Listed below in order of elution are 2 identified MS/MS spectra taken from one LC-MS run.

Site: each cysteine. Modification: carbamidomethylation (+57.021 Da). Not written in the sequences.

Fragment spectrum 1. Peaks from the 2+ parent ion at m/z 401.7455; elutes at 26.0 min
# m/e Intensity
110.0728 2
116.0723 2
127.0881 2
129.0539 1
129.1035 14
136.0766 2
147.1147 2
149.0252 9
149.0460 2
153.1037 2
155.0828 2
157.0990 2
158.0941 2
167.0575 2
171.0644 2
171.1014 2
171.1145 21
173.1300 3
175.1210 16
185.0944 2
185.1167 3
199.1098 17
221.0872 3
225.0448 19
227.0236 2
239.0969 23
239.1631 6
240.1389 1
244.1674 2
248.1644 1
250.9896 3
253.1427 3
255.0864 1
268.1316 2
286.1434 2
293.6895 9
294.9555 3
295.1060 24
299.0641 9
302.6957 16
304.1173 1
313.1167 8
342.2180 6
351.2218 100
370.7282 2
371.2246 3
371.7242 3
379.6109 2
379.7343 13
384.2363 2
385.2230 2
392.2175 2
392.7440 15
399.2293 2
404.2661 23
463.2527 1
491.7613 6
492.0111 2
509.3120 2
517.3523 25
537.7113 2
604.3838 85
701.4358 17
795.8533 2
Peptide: TPSLTKR
Confidence in the match: 95%
Fragment assignments:
351.2218 y(6)++
604.3838 y(5)
517.3523 y(4)
404.2661 y(3)
171.1145 a(2)
701.4358 y(6)
199.1098 b(2)
175.1210 y(1)
302.6957 y(5)++
392.7440 p-H2O++
293.6895 y(5)-H2O++
342.2180 y(6)-H2O++
185.0944 internal PS
157.0990 internal PS-CO
268.1316 b(3)-H2O
286.1434 b(3)
158.0941 y(1)-NH3
399.2293 b(4)

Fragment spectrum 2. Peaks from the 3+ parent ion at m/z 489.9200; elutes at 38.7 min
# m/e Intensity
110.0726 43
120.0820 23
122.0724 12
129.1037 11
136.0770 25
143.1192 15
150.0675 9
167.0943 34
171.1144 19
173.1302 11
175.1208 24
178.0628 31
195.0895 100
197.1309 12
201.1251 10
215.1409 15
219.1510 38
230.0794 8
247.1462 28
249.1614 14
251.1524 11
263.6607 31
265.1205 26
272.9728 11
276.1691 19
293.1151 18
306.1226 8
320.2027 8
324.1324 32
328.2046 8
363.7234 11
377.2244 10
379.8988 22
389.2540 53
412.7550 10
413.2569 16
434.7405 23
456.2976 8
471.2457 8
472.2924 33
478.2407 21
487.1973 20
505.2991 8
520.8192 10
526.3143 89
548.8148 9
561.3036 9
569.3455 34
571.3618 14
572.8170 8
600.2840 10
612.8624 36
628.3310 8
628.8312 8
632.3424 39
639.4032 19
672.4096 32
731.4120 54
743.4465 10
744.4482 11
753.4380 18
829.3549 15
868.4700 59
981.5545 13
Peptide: GHEYIN[+0.9840]NIHLTR
Confidence in the match: 98%
Fragment assignments:
195.0895 b(2)
526.3143 y(4)
868.4700 y(7)
389.2540 y(3)
110.0726 imm H
167.0943 a(2)
324.1324 b(3)
263.6607 y(4)++
265.1205 internal EY-CO
136.0770 imm Y
175.1208 y(1)
434.7405 y(7)++
487.1973 b(4)
276.1691 y(2)
639.4032 y(5)
753.4380 y(6)
293.1151 internal EY
829.3549 b(7)
215.1409 internal LT
981.5545 y(8)
197.1309 internal LT-H2O
251.1524 internal IH
600.2840 b(5)
377.2244 y(6)++
572.8170 y(9)++
628.8312 y(10)-H2O++ iso1
230.0794 internal N[+0.9840]N
628.3310 y(10)-H2O++
306.1226 b(3)-H2O
320.2027 y(5)++

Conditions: Origin (species): Homo sapiens. The protease used was trypsin. Fragmentation mode: HCD.